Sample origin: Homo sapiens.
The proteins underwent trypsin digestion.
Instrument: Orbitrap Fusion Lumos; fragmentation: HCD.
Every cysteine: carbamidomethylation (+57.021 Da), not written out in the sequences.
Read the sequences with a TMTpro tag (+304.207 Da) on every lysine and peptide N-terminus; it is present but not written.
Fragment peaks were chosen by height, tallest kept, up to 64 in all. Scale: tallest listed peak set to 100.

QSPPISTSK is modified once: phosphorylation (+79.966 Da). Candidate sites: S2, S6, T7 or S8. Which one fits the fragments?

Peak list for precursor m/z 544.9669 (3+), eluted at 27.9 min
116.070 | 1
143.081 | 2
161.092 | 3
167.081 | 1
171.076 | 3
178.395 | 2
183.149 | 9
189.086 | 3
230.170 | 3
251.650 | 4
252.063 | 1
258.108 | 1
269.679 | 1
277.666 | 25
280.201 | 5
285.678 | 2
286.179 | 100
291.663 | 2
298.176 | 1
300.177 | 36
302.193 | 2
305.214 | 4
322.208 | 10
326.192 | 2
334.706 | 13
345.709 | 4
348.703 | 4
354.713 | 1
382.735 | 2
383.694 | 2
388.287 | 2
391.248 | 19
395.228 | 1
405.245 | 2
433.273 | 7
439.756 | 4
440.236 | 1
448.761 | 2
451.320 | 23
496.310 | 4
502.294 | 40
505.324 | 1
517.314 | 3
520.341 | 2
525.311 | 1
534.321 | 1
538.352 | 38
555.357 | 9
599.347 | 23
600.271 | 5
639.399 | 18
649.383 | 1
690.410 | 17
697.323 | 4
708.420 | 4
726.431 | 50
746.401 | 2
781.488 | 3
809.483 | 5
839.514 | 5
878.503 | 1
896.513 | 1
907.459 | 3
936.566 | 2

The modified residue is S2: QS(+79.97)PPISTSK. Compatible with b2 at 600.271, y4 at 726.431 and y5 at 839.514: S2. Not compatible: S6. The ion evidence from y3 at 639.399, y4 at 726.431 and y5 at 839.514 matches a modified S2 and not a modification on T7. The signal assigned to y2 at 538.352, y3 at 639.399 and y4 at 726.431 is compatible with S2 and not with S8.

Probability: 0.99
Peaks accounted for: {"451.320": "y1 +K", "538.352": "y2 +S", "269.679": "y2^2", "639.399": "y3 +T", "726.431": "y4 +S", "839.514": "y5 +I", "936.566": "y6 +P", "517.314": "y7^2 +P", "433.273": "b1 +Q", "600.271": "b2 +S(+79.97)", "697.323": "b3 +P", "907.459": "b5 +PI", "520.341": "y2-H2O", "708.420": "y4-H2O", "354.713": "y4-H2O^2", "502.294": "b2-H3PO4", "599.347": "b3-H3PO4", "809.483": "b5-H3PO4", "896.513": "b6-H3PO4", "161.092": "ST-CO internal", "171.076": "ST-H2O internal", "189.086": "ST internal", "298.176": "PIS internal", "395.228": "PPIS internal", "305.214": "whole tag"}